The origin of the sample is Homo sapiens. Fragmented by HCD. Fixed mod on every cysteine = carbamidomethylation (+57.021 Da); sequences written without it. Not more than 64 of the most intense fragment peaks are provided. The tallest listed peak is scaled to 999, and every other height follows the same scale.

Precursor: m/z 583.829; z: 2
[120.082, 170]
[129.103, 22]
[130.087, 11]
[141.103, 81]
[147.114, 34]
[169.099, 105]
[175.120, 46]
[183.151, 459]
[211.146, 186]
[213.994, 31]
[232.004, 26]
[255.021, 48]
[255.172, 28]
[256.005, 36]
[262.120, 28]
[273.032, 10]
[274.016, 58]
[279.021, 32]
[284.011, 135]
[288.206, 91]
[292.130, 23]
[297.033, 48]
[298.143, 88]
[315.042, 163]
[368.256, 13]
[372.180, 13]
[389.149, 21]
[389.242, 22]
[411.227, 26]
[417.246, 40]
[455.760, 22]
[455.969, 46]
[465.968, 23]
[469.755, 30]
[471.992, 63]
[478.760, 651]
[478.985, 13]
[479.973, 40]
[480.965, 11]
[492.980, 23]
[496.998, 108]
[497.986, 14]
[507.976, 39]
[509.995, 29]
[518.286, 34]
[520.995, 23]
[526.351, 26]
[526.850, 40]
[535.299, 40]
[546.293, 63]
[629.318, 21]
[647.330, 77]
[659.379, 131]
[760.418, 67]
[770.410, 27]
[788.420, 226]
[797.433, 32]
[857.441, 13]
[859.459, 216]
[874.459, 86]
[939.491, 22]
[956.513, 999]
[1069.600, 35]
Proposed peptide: PLPAELEELR - very strong
Mods: none; Formula: C52H87N13O17; Bonds covered: 9 of 9; Protein match: RUS family member 1 (RUSF1, Q96GQ5); Species: Homo sapiens; Neutral mass: 1165.643 Da
Matched peaks:
mz,ion
141.10,int(PA-CO)
169.10,int(PA)
175.12,y1
183.15,a2
211.15,b2
288.21,y2
298.14,int(PAE)
372.18,int(ELE)
411.23,int(LPAE)
417.25,y3
469.76,y8-H2O++
478.76,y8++
535.30,y9++
546.29,y4
659.38,y5
770.41,y6-H2O
788.42,y6
859.46,y7
939.49,y8-NH3
956.51,y8
1069.60,y9